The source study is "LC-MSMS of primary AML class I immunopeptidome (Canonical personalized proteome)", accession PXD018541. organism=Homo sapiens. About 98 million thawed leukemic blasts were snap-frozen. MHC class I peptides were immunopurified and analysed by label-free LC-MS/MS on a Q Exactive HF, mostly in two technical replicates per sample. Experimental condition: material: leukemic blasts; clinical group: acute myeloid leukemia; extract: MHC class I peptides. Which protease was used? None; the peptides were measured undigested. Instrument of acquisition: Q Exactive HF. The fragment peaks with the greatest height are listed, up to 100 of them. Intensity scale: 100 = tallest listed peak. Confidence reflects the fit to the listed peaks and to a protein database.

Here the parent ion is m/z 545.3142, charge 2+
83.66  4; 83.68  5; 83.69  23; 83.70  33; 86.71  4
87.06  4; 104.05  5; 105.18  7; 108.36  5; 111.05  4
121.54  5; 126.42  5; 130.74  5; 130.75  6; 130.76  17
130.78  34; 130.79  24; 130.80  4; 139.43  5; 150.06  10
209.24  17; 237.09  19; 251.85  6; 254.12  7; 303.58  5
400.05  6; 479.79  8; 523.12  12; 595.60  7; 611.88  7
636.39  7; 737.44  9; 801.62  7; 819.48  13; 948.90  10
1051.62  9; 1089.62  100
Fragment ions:
- y1, 150.06
- y2, 237.09
- y7, 819.48
- b2-NH3, 254.12
- b5-NH3, 636.39
- b6-NH3, 737.44
- a1, 87.06
- parent, 1089.62
- Imm-M, 104.05
Assignment: NRLLRTVSM
Confidence: 90%
Competing matches: none close
Mods: none
Molecular formula: C45H84N16O13S
Theoretical neutral mass: 1088.6124 Da
Precursor error: +1.3 ppm
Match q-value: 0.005
Source protein: Fatty acyl-CoA reductase 2 (FAR2, Q96K12)
Protein positions: 382-390
Species: Homo sapiens
Observed mass: 1088.614 Da